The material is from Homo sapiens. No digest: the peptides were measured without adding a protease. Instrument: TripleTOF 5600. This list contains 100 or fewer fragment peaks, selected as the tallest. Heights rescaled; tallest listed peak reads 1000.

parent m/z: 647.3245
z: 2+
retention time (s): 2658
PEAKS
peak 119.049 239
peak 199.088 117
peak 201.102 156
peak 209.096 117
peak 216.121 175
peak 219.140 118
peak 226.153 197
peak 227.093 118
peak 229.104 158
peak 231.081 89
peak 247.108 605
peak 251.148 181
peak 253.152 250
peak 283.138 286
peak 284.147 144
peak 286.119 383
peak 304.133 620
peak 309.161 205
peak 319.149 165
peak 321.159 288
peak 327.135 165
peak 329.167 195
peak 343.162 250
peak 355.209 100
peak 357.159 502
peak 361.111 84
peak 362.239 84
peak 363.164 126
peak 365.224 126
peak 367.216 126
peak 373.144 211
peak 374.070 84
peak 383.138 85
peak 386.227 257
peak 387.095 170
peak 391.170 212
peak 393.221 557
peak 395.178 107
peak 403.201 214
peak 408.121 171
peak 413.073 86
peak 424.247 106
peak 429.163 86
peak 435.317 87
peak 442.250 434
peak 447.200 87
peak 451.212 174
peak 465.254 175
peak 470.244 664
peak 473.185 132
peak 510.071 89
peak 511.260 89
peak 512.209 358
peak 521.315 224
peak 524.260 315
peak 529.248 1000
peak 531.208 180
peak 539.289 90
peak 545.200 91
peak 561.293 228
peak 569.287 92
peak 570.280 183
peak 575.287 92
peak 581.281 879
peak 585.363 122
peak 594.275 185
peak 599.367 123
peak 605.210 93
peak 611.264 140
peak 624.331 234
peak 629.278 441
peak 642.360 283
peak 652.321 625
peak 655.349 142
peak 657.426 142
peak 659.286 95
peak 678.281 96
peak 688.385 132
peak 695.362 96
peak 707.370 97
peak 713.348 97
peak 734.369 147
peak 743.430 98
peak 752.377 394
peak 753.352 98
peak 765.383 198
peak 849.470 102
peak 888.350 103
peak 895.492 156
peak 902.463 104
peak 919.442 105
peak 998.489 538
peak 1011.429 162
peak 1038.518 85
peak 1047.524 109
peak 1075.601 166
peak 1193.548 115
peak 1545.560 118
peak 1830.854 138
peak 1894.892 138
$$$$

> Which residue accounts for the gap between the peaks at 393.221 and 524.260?
Delta = 131.039; match: methionine (M) (residue mass 131.040).

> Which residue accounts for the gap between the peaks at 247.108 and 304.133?
Gap of 57.025 observed, consistent with residue mass 57.021 for glycine (G).

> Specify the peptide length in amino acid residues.
Length: 13 residues.

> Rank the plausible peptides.
[Gln->pyro-Glu]-QALPMGALPQGPM
Confidence in the match: confident, 99%

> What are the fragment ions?
247.108 = y2 | 304.133 = y3 | 529.248 = y5 | 713.348 = y7 | 998.489 = y10 | 393.221 = b4 | 524.260 = b5 | 581.281 = b6 | 652.321 = b7 | 765.383 = b8 | 1047.524 = b11 | 229.104 = y2-18 | 286.119 = y3-18 | 512.209 = y5-17 | 753.352 = y8-17 | 365.224 = a4 | 624.331 = a7 | 283.138 = internal-PQG | 357.159 = internal-PMGA | 470.244 = internal-PMGAL

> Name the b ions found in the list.
b4, b5, b6, b7, b8 and b11.

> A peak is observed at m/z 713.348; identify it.
You are looking at y7 at m/z 713.348, which corresponds to the last 7 residues (ALPQGPM), charge 1+.

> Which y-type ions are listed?
y2, y3, y5, y7 and y10.